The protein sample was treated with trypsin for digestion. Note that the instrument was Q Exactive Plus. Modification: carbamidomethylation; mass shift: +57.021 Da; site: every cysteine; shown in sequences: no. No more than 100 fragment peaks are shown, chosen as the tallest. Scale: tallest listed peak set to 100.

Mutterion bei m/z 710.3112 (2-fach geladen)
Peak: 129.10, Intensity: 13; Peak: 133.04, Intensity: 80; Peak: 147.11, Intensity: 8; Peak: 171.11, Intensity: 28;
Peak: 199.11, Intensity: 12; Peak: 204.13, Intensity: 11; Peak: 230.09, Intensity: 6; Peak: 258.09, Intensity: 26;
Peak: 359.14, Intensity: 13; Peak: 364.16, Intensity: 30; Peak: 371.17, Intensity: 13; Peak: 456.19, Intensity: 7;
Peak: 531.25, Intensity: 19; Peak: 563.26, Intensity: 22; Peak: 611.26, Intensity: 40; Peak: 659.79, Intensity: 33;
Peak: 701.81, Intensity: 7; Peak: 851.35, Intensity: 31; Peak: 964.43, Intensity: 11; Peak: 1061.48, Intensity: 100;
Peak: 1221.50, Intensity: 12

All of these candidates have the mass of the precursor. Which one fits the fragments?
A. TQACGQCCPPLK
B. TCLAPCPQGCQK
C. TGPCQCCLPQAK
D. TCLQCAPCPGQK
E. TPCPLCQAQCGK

The answer is E, TPCPLCQAQCGK. In terms of matched b and y ions, the counts are 2 for A, 2 for B, 2 for C, 2 for D and 14 for E.

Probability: 99%
Peak annotations:
- 147.11: y1
- 204.13: y2
- 364.16: y3
- 563.26: y5
- 851.35: y7
- 964.43: y8
- 1061.48: y9
- 531.25: y9^2+
- 1221.50: y10
- 611.26: y10^2+
- 659.79: y11^2+
- 199.11: b2
- 359.14: b3
- 456.19: b4
- 129.10: y1-H2O
- 171.11: a2
- 701.81: precursor-NH3^2+
- 230.09: int PC-CO
- 258.09: int PC
- 371.17: int CPL
- 133.04: immonium C(cam)